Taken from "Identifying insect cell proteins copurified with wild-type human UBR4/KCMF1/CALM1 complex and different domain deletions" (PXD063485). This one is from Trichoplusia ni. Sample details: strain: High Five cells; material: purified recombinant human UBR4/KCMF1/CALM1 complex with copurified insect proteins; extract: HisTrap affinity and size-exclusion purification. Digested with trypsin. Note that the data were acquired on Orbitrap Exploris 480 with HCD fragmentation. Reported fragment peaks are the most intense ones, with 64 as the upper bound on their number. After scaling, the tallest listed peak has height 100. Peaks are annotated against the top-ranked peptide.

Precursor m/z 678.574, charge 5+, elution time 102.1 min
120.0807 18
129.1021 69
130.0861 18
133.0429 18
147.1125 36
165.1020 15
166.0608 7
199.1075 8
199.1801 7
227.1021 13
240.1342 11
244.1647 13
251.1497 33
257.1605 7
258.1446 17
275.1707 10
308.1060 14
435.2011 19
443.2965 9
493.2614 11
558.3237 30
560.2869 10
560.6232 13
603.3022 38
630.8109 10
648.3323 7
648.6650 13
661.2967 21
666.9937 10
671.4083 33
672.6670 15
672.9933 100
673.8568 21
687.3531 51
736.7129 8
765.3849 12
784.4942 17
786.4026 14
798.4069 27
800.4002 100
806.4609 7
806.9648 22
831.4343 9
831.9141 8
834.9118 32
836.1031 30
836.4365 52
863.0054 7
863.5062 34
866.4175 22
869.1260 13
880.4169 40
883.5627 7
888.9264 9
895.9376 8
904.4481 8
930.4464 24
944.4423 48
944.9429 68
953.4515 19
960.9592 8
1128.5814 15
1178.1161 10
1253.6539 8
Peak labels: 147.1125: y1 | 244.1647: y2 | 443.2965: y4 | 558.3237: y5 | 671.4083: y6 | 784.4942: y7 | 883.5627: y8 | 251.1497: b2 | 765.3849: b19^3 | 798.4069: b20^3 | 1253.6539: b21^2 | 836.1031: b21^3 | 869.1260: b22^3 | 129.1021: y1-H2O | 130.0861: y1-NH3 | 133.0429: immonium C(cam) | 836.4365: b21^3 13C
Candidates, best first:
- LHQNDVAINELIRRYC(cam)PNSVLVIIDAKPK: 90%
Modifications: carbamidomethylation on C16 | Molecular formula: C150H250N44O43S | Theoretical neutral mass: 3387.8449 Da | Share of listed intensity explained: 30%